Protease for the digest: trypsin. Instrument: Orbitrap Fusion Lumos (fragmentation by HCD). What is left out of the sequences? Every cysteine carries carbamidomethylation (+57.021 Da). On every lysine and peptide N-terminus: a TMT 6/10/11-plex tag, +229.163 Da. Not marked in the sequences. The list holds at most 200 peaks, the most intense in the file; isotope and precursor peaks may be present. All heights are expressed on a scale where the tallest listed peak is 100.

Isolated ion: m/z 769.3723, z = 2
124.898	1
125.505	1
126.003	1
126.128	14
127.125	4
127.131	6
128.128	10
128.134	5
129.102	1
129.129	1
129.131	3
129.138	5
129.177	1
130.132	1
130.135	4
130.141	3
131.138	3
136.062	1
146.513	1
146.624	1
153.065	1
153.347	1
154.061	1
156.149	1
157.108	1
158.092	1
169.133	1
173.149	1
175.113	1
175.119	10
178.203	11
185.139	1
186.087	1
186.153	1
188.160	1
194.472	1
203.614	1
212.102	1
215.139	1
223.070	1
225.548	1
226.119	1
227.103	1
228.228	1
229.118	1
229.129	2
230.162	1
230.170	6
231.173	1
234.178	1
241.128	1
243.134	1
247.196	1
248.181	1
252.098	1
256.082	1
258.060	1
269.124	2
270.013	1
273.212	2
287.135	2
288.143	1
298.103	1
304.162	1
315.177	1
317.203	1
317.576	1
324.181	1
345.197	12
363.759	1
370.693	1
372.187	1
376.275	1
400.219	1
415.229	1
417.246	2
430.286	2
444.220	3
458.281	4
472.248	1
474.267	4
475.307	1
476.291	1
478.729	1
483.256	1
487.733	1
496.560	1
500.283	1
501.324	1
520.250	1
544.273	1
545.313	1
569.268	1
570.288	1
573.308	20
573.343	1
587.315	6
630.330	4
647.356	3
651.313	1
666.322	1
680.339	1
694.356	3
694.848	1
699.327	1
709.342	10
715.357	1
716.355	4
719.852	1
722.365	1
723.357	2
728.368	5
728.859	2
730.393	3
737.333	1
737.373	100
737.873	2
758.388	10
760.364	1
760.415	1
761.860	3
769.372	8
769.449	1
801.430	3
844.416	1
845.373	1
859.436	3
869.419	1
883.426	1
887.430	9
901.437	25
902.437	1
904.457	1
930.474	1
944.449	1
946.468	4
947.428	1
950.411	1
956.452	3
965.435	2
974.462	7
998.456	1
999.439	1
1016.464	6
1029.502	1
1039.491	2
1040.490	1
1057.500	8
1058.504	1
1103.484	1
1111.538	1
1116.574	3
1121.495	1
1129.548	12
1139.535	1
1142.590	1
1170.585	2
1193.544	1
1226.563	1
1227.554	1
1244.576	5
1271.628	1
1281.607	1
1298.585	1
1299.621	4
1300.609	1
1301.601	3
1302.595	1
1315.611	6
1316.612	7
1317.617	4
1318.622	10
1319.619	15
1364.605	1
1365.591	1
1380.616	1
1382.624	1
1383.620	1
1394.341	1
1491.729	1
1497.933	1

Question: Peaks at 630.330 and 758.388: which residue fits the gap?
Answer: The gap amounts to 128.058; the matching residue is glutamine (Q) at residue mass 128.059.

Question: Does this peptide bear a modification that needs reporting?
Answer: The answer is yes: oxidation on M8.

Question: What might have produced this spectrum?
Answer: DLDGQESM(+15.99)IER (0.99)

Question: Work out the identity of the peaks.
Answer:
- 126.128: reporter ion
- 127.125: reporter ion
- 127.131: reporter ion
- 128.128: reporter ion
- 128.134: reporter ion
- 129.129: reporter ion
- 129.131: reporter ion
- 129.138: reporter ion
- 130.132: reporter ion
- 130.135: reporter ion
- 130.141: reporter ion
- 131.138: reporter ion
- 157.108: y1-H2O
- 158.092: y1-NH3
- 175.119: y1
- 230.170: cleaved tag
- 231.173: cleaved tag M+1
- 287.135: y2-NH3
- 304.162: y2
- 317.203: a1
- 345.197: b1
- 400.219: y3-NH3
- 417.246: y3
- 430.286: a2
- 458.281: b2
- 500.283: y4-CH4SO
- 545.313: a3
- 573.308: b3
- 587.315: y5-CH4SO
- 630.330: b4
- 651.313: y5
- 716.355: y6-CH4SO
- 730.393: a5
- 737.373: precursor-CH4SO++
- 737.873: precursor-CH4SO++ M+1
- 758.388: b5
- 760.364: precursor-H2O++
- 769.372: precursor++
- 844.416: y7-CH4SO
- 859.436: a6
- 869.419: b6-H2O
- 887.430: b6
- 901.437: y8-CH4SO
- 902.437: y8-CH4SO M+1
- 946.468: a7
- 947.428: y8-H2O
- 956.452: b7-H2O
- 965.435: y8
- 974.462: b7
- 1016.464: y9-CH4SO
- 1057.500: b8-CH4SO
- 1058.504: b8-CH4SO M+1
- 1103.484: b8-H2O
- 1121.495: b8
- 1129.548: y10-CH4SO
- 1170.585: b9-CH4SO
- 1193.544: y10
- 1299.621: b10-CH4SO

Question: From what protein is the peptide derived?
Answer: Ubiquitin carboxyl-terminal hydrolase 16 (Usp16, Q99LG0), residues 514 to 524.

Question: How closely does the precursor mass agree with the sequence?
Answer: The expected m/z is 769.3719, making the error +0.5 ppm.

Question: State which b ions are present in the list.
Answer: b1, b2, b3, b4, b5, b6, b7 and b8.